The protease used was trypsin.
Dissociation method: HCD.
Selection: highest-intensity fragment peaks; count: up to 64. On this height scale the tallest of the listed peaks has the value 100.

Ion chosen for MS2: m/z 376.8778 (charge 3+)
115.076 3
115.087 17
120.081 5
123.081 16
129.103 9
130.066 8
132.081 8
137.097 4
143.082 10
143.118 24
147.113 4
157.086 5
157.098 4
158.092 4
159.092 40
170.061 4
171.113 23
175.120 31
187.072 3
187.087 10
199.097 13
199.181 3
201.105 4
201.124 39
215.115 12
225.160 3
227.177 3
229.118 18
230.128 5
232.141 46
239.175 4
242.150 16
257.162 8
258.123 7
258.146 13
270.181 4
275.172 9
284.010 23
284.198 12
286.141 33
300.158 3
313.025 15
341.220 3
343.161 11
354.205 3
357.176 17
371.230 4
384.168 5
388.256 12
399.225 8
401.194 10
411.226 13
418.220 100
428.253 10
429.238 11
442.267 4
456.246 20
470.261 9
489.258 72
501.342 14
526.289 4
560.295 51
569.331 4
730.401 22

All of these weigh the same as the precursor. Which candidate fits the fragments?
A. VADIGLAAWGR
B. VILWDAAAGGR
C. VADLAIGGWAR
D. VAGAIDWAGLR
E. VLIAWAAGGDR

A, VADIGLAAWGR.

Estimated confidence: 99%
Annotation:
AA-CO internal: 115.087
AA internal: 143.082
a2+: 143.118
y1-NH3+: 158.092
Imm-W: 159.092
b2+: 171.113
y1+: 175.120
AD internal: 187.072
DI-CO internal: 201.124
y2-NH3+: 215.115
DI internal: 229.118
AW-CO internal: 230.128
y2+: 232.141
GLA internal: 242.150
AW internal: 258.123
a3+: 258.146
IGL internal: 284.198
b3+: 286.141
ADI internal: 300.158
ADIG internal: 357.176
a4+: 371.230
b4+: 399.225
y3-NH3+: 401.194
y3+: 418.220
a5+: 428.253
b5+: 456.246
y4+: 489.258
y5+: 560.295
b6+: 569.331
y7+: 730.401